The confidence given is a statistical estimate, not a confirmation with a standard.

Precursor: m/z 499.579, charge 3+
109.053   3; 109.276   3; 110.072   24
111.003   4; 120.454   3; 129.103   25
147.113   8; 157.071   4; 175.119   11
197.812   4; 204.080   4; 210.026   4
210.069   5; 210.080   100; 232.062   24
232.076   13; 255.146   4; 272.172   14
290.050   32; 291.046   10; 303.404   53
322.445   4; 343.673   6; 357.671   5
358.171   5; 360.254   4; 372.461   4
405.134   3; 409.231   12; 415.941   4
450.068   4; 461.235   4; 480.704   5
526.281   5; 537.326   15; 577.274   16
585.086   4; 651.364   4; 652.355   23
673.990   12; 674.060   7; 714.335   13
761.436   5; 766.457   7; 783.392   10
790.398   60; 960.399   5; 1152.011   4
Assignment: RYQEHMDKHPR
P(correct): 99%
Monoisotopic mass: 1495.7103 Da; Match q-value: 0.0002; Protein's organism: Drosophila melanogaster; Neutral mass: 1495.715 Da; Order not shown by the fragments: R1-E4
Labelled peaks: [(110.072, "imm. H"), (175.119, "y1"), (255.146, "y2-17"), (272.172, "y2"), (357.671, "b5(2+)"), (409.231, "y3"), (480.704, "b7(2+)"), (537.326, "y4"), (577.274, "b4"), (652.355, "y5"), (714.335, "b5"), (783.392, "y6"), (960.399, "b7")]

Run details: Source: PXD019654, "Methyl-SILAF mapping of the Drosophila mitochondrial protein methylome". Sample from Drosophila melanogaster. Digested with trypsin. Note that fragmentation was by HCD.